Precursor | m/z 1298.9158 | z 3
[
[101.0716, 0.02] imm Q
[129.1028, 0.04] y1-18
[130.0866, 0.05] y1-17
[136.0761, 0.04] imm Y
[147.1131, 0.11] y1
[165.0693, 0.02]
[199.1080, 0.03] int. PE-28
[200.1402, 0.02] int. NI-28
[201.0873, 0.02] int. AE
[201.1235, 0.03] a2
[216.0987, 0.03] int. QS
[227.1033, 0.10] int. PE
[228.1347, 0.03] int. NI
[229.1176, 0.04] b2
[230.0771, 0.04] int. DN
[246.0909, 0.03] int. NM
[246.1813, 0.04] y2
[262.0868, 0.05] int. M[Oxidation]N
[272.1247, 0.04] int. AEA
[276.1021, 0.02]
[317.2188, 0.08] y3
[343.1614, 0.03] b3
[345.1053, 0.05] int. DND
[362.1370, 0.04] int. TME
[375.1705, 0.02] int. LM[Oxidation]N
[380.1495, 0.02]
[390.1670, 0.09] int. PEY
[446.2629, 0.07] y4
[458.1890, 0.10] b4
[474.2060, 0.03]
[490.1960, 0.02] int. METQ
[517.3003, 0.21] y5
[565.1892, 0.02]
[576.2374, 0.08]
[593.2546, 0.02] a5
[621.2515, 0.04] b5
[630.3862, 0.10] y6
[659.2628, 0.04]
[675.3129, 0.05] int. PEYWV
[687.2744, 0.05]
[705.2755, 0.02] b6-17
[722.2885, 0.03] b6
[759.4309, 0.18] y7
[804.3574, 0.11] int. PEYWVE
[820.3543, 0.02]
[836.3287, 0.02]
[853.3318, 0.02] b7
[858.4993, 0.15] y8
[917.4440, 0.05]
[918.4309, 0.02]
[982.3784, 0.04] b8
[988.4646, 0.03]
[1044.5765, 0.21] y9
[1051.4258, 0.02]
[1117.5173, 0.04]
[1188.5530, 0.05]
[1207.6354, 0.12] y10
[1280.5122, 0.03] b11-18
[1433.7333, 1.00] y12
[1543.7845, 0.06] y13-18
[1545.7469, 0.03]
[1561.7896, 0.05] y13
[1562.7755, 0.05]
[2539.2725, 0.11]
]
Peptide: LDNDYTMETQSLM[Oxidation]NIDSTNMQPEYWVEIAEAVK
Chance of being right: 65%
Next best: LDNDYTMETQSLMNIDSTNM[Oxidation]QPEYWVEIAEAVK [35%]
Too few site-determining ions to place the modification firmly.
Organism: Bacillus subtilis

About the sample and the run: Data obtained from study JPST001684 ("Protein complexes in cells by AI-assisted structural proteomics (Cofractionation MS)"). The sample was obtained from Bacillus subtilis subsp. subtilis str. 168. Experimental condition: strain: 168. The proteins underwent trypsin digestion. Measurements were performed with Q Exactive as the instrument.